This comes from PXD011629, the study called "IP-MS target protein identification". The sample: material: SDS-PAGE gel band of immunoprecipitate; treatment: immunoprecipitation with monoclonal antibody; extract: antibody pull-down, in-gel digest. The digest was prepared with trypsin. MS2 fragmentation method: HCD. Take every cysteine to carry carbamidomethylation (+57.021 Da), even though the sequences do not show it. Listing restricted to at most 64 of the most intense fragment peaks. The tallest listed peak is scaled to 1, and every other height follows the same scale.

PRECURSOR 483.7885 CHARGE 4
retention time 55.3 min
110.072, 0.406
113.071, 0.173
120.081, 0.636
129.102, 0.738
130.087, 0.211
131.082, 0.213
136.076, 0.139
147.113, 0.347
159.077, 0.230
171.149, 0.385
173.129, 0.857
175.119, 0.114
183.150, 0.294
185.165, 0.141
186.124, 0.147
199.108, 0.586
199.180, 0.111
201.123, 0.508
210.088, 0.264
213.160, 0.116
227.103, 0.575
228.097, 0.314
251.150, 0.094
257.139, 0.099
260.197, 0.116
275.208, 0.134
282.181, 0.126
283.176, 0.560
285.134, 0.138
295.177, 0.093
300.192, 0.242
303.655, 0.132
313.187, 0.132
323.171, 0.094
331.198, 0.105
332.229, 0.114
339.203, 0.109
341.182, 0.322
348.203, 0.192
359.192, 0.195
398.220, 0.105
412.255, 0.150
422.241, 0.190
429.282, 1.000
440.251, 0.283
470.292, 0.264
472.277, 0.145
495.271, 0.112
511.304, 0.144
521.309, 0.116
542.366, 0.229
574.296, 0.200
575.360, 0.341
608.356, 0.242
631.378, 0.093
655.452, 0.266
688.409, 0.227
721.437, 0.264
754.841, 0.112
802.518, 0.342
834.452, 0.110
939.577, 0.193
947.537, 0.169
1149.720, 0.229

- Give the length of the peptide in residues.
  18 residues long.

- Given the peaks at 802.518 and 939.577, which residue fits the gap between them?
  The residue mass of histidine (H) is 137.059, which matches the gap of 137.059.

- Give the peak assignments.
  y1+ +K	147.113
y2+ +K	275.208
y3+ +G	332.229
y4+ +P	429.282
y5+ +L	542.366
y6+ +L	655.452
y7+ +F	802.518
y8+ +H	939.577
y8++	470.292
y10+ +PL	1149.720
y10++	575.360
y12++ +PE	688.409
b2+ +GT	159.077
b4+ +SI	359.192
y1-H2O+	129.102
y1-NH3+	130.087
y4-NH3+	412.255
b3-H2O+	228.097
b4-H2O+	341.182
b5-H2O+	440.251
a2+	131.082
a4+	331.198
int SI-CO	173.129
int IV-CO	185.165
int GK	186.124
int PE-CO	199.108
int SI	201.123
int IV	213.160
int PE	227.103
int LH	251.150
int HF-CO	257.139
int SIV-H2O	282.181
int PGK	283.176
int HF	285.134
int SIV	300.192
int PLH	348.203
int LHF	398.220
int PLHF	495.271
int LHFL	511.304
int PEPLH	574.296
int PLHFL	608.356
int PLHFLL	721.437
imm H	110.072
imm F	120.081

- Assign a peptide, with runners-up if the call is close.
  GTSIVVPEPLHFLLPGKK - 99%

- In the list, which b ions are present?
  b2 and b4.

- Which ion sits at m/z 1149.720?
  The peak at m/z 1149.720 is assigned to y10+, which represents the last 10 residues (PLHFLLPGKK), charge 1+.

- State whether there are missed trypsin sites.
  Cleavage was missed after K17, for a total of 1.